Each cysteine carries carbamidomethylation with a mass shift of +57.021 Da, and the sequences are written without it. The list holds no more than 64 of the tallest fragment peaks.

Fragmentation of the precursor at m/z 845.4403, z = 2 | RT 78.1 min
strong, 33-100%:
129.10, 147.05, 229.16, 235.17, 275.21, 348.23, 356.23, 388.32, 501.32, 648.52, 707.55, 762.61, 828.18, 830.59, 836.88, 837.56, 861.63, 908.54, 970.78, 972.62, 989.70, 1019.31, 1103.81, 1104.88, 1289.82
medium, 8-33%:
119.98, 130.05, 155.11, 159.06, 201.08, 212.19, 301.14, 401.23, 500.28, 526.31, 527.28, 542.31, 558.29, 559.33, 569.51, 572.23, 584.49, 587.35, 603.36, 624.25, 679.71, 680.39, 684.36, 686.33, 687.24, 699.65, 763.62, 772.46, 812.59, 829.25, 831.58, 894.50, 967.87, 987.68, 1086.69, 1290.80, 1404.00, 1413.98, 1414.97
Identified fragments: y1 +K = 147.05, y3 +GA = 275.21, y4 +L = 388.32, y5 +I = 501.32, y6 +F = 648.52, y7 +N = 762.61, y8 +V = 861.63, y9 +Q = 989.70, y10 +N = 1103.81, y11 +W = 1289.82, b4 = 401.23, b5 +W = 587.35, y10-NH3 = 1086.69, b2-H2O = 155.11, b6-NH3 = 684.36, a5 = 559.33, parent-H2O++ = 836.88, immonium W = 159.06, y7 13C = 763.62, y10 13C = 1104.88, y11 13C = 1290.80
Putative peptide: ATNNWNQVNFILGAK, 0.99
Mods: none
Elemental formula: C76H116N22O22
Calculated monoisotopic mass: 1688.8635 Da
Share of listed intensity explained: 43%
Cleavages seen: 10 of 14
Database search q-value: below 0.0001
Organism: Toxoplasma gondii
Order not fixed by the main ion series: A1-N4, G13-A14

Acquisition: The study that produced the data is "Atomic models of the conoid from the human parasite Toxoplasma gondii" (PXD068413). The biological material was derived from Toxoplasma gondii. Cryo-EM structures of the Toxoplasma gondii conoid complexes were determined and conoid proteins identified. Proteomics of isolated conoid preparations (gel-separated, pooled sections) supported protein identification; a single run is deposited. The proteins underwent trypsin digestion. Acquired on Orbitrap Eclipse. Fragments were measured at unit resolution, so match them within 0.5 m/z.